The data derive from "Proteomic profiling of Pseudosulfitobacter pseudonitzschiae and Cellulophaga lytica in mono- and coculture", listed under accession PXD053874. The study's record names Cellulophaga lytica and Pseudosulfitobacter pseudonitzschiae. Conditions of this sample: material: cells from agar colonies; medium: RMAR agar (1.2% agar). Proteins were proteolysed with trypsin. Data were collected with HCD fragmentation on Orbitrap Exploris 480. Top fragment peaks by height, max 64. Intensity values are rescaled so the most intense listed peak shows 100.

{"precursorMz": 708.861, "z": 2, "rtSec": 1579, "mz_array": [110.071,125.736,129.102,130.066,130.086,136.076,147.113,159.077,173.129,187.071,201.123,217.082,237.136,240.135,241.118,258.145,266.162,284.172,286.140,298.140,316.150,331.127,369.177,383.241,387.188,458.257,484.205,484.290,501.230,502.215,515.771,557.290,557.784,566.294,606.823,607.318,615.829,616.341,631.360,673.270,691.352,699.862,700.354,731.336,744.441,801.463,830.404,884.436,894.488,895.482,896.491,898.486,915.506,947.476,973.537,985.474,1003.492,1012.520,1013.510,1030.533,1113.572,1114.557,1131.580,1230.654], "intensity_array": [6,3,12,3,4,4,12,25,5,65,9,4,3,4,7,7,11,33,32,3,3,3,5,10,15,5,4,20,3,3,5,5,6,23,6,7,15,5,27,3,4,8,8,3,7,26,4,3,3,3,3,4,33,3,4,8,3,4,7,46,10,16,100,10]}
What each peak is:
147.113 y1
284.172 y2
383.241 y3
484.290 y4
631.360 y5
744.441 y6
801.463 y7
915.506 y8
458.257 y8^2+
1030.533 y9
515.771 y9^2+
1131.580 y10
566.294 y10^2+
1230.654 y11
615.829 y11^2+
187.071 b2
286.140 b3
387.188 b4
502.215 b5
129.102 y1-H2O
130.086 y1-NH3
266.162 y2-H2O
898.486 y8-NH3
1012.520 y9-H2O
1013.510 y9-NH3
1113.572 y10-H2O
1114.557 y10-NH3
557.290 y10-H2O^2+
557.784 y10-NH3^2+
606.823 y11-H2O^2+
607.318 y11-NH3^2+
369.177 b4-H2O
484.205 b5-H2O
159.077 a2
258.145 a3
699.862 precursor-H2O^2+
700.354 precursor-NH3^2+
173.129 int. VT-CO
201.123 int. VT
217.082 int. TD
237.136 int. VH
298.140 int. VTD-H2O
316.150 int. VTD
331.127 int. TDN
110.071 immonium H
Sequences that fit:
1) DAVTDNGLFTVHK (99%)
PTMs: none | Molecular formula: C62H97N17O21 | Intensity explained: 90% | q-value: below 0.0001 | Source protein: Zinc-dependent metalloprotease (Celly_1656, F0RAS4) | Organism: Cellulophaga lytica